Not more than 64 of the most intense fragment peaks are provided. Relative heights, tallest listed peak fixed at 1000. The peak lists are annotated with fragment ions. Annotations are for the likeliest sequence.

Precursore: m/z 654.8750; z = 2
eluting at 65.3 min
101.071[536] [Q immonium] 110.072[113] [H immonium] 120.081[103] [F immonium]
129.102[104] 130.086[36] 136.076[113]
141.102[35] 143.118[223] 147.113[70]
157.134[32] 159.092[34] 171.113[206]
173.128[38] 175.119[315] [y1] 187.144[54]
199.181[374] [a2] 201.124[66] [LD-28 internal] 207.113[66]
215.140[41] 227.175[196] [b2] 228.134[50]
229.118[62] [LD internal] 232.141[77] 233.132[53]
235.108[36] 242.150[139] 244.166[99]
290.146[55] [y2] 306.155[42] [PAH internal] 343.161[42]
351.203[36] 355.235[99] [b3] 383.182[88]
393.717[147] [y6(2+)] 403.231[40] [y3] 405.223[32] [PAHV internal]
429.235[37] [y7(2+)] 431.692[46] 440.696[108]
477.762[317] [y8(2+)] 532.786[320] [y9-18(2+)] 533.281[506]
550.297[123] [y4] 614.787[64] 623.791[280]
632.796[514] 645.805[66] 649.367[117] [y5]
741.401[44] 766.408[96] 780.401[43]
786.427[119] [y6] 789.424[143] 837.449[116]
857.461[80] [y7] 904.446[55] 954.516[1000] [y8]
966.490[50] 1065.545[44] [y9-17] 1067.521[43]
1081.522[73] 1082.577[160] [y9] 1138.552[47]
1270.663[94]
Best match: LLQPAHVFLDR
Match confidence: confident
Runners-up: none
Calculated mass: 1307.7350 Da
Precursor mass error: +0.3 ppm
Share of listed intensity explained: 53%
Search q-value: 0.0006
Order not shown by the fragments: none
Probably mixed in: AVAYDPNNIFGK (2+, m/z 654.83): y1 147.113, b2 171.113, b3 242.150, y3 351.203, y7 789.424, y9 1067.521, y10 1138.552

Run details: Sample species: Methylocystis hydrogenophila. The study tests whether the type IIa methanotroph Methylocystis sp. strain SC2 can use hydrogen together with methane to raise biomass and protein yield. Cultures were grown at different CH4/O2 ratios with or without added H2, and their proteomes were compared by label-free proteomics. Conditions of this sample: strain: SC2; material: cells. Proteolytic enzyme: trypsin. Acquired on Q Exactive.